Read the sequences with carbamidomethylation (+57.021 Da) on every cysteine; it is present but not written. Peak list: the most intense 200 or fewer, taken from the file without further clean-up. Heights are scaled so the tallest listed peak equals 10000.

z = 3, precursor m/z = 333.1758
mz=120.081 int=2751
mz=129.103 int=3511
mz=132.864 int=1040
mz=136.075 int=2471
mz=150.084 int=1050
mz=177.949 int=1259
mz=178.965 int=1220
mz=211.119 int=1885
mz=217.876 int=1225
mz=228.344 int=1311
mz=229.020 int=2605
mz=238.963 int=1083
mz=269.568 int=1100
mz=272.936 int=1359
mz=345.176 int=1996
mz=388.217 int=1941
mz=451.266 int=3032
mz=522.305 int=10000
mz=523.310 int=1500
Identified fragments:
- imm. Y, 136.08
- b3, 345.18
- y3, 451.27
- y4, 522.31
- y4 M+1, 523.31
Top candidate: KSEMARYL
Estimated probability: 90%
Elemental formula: C43H72N12O13S | Calculated mass: 996.5063 Da | Precursor error: -0.7 ppm | Backbone bonds with an ion: 3 of 7 | Protein match: Neurofilament light polypeptide (NEFL, P07196) | Species: Homo sapiens | Measured neutral mass: 996.506 Da

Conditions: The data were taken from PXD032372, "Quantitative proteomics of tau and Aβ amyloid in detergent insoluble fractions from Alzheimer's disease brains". The sample originates from Homo sapiens. Sample details: material: frontal cortex; clinical group: Alzheimer's disease. Proteins were digested with Lys-N. Instrument used: Orbitrap Eclipse. Fragmentation used: HCD.